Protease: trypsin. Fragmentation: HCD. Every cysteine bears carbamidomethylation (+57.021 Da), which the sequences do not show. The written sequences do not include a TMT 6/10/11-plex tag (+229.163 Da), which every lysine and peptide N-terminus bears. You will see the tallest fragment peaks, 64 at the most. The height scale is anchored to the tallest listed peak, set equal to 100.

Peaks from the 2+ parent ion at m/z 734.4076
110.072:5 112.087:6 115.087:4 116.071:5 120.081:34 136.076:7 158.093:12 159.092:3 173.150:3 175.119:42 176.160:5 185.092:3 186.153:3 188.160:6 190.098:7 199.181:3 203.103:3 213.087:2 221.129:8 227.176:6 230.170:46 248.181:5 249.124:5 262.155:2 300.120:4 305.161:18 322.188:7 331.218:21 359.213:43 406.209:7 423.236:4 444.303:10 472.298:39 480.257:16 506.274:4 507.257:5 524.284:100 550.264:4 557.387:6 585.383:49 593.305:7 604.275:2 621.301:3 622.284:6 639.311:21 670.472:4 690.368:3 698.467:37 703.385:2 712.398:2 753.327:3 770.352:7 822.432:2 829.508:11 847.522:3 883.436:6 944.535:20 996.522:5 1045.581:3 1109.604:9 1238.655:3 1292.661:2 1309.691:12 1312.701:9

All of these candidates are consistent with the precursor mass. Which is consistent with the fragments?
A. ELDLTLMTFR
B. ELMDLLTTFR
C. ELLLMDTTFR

C, namely ELLLMDTTFR.

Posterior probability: 99%
Peak identities:
- 524.28: y(4)
- 585.38: b(3)
- 230.17: tag ion
- 359.21: b(1)
- 175.12: y(1)
- 472.30: b(2)
- 698.47: b(4)
- 120.08: imm. F
- 639.31: y(5)
- 331.22: a(1)
- 944.54: b(6)
- 305.16: y(2)-NH3
- 158.09: y(1)-NH3
- 829.51: b(5)
- 444.30: a(2)
- 1109.60: y(9)
- 221.13: int(TF-CO)
- 770.35: y(6)
- 406.21: y(3)-NH3
- 322.19: y(2)
- 112.09: imm. R-NH3
- 557.39: a(3)
- 883.44: y(7)
- 622.28: y(5)-NH3
- 227.18: int(LL)
- 507.26: y(4)-NH3
- 996.52: y(8)
- 249.12: int(TF)
- 670.47: a(4)
- 506.27: y(4)-H2O
- 423.24: y(3)
- 621.30: y(5)-H2O
- 199.18: int(LL-CO)
- 1045.58: b(7)
- 185.09: int(TT-H2O)
- 203.10: int(TT)
- 753.33: y(6)-NH3